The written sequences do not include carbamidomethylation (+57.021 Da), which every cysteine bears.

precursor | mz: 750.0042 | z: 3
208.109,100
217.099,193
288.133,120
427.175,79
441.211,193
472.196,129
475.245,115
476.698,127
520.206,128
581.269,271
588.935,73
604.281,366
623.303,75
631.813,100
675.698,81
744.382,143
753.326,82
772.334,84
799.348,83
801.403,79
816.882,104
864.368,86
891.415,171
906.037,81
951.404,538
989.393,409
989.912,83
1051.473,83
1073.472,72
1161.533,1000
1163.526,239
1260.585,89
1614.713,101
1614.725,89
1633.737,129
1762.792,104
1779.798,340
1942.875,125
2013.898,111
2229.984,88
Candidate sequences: {"FSAYFQEDVPISMEEHYR": "very strong, 99%"}
Formula: C102H142N24O32S
Calculated monoisotopic mass: 2246.9943 Da
Precursor error: -1.6 ppm
Explained intensity: 57%
Bond coverage: 10 of 17
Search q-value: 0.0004
Protein match: EF-hand domain-containing protein 1 (Efhc1, Q9D9T8)
Protein's organism: Mus musculus
Neutral mass: 2246.991 Da
Order taken from the database: F1-S2, Q6-D8, P10-I11, M13-E14, H16-R18
Ions assigned:
208.109,100 ?
217.099,193 b2-18
288.133,120 b3-18
427.175,79 ?
441.211,193 ?
472.196,129 ?
475.245,115 y3
476.698,127 ?
520.206,128 int. FQED
581.269,271 y9^2
588.935,73 ?
604.281,366 y4
623.303,75 ?
631.813,100 ?
675.698,81 ?
744.382,143 ?
753.326,82 ?
772.334,84 ?
799.348,83 ?
801.403,79 ?
816.882,104 y13^2
864.368,86 y6
891.415,171 ?
906.037,81 ?
951.404,538 y7
989.393,409 ?
989.912,83 ?
1051.473,83 ?
1073.472,72 ?
1161.533,1000 y9
1163.526,239 ?
1260.585,89 y10
1614.713,101 ?
1614.725,89 y13-18
1633.737,129 ?
1762.792,104 y14-17
1779.798,340 y14
1942.875,125 y15
2013.898,111 y16
2229.984,88 ?

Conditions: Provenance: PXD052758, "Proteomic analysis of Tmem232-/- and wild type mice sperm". The sample was prepared from Mus musculus. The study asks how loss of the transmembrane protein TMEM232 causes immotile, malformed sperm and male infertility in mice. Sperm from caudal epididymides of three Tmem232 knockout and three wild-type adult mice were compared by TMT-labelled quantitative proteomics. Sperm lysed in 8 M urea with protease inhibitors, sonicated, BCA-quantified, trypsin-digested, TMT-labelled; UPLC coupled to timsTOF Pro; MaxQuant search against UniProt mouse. Sample details: material: sperm from caudal epididymis; time: 8 weeks old; multiplexed genotypes: Tmem232 knockout and wild type. Proteins were subjected to digestion with trypsin. For these measurements the instrument was timsTOF Pro. The peak lists were processed by MaxQuant, which moves fragments of known charge to their 1+ m/z.